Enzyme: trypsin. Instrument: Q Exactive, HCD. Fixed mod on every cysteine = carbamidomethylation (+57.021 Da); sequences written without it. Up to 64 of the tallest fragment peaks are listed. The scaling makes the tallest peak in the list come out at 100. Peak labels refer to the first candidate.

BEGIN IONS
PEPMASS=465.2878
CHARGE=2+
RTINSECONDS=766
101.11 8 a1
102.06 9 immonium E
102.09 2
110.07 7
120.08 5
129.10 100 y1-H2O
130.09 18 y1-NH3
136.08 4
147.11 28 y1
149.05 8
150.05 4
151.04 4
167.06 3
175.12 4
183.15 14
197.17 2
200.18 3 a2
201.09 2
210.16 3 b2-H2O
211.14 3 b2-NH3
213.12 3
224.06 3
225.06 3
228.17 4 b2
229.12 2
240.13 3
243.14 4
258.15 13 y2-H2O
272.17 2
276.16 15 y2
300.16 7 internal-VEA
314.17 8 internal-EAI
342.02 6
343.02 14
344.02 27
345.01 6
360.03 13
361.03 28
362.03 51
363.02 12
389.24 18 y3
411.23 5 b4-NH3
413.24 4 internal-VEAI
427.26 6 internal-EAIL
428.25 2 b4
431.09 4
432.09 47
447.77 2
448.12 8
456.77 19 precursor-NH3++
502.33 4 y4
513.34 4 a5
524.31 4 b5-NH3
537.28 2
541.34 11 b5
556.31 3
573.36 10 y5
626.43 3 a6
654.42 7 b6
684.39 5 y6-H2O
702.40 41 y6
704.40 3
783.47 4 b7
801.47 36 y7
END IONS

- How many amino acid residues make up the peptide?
  Residue count: 8.

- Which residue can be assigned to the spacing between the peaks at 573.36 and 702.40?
  A residue mass of 129.04, that of glutamate (E), matches the observed gap of 129.04.

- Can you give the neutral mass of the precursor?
  By the relation M = (m/z − 1.00728) × 2, M is 928.561 Da.

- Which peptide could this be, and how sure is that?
  1. KVEAILEK (confidence 0.99)

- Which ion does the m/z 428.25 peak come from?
  The signal at m/z 428.25 is annotated b4: the first 4 residues (KVEA), charge 1+.

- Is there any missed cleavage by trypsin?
  It contains 1, located after K1.

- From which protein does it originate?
  BAG family molecular chaperone regulator 3 (BAG3, O95817), residues 424 to 431.

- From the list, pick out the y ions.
  y1, y2, y3, y4, y5, y6 and y7.